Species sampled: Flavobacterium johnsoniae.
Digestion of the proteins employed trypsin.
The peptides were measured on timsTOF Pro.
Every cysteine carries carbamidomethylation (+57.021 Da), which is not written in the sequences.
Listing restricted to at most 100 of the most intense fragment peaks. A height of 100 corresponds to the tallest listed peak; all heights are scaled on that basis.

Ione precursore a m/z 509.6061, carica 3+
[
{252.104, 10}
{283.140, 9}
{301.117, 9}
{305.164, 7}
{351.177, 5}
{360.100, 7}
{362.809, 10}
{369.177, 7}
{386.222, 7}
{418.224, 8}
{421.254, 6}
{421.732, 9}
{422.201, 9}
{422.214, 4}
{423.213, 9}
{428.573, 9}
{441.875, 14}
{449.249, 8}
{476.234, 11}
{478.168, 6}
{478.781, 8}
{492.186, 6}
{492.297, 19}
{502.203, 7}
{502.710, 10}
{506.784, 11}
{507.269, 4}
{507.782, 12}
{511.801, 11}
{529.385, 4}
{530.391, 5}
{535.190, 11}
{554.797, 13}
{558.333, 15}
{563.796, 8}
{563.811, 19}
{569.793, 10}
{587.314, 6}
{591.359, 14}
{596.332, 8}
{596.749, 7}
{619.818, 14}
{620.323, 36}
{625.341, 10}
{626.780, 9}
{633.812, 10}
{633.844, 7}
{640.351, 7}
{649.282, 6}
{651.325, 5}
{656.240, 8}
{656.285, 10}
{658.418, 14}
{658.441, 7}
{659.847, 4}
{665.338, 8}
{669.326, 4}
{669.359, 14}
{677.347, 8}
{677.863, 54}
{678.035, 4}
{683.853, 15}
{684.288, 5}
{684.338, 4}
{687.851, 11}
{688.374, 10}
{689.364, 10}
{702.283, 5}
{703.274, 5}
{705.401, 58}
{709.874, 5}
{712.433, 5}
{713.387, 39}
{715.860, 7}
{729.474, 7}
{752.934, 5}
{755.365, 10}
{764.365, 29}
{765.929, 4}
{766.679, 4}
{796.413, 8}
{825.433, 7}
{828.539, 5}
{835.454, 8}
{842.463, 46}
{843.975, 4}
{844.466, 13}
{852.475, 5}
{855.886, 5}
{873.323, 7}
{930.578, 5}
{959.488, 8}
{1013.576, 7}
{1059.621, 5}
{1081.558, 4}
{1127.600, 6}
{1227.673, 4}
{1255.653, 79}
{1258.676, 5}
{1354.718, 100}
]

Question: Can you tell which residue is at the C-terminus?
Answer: Residue: arginine (R).

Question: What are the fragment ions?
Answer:
- y3, 421.254
- y4, 492.297
- y5, 591.359
- y6, 705.401
- y7, 842.463
- y7++, 421.732
- y9++, 506.784
- y10++, 563.811
- y11, 1255.653
- y12, 1354.718
- y12++, 677.863
- y13++, 713.387
- y6-NH3, 688.374
- y7-NH3, 825.433
- y11-NH3++, 619.818
- y12-NH3++, 669.359
- int(HNV), 351.177
- int(NGLH), 422.214

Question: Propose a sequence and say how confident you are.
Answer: TAVENGLHNVAFVR (prob. 0.99)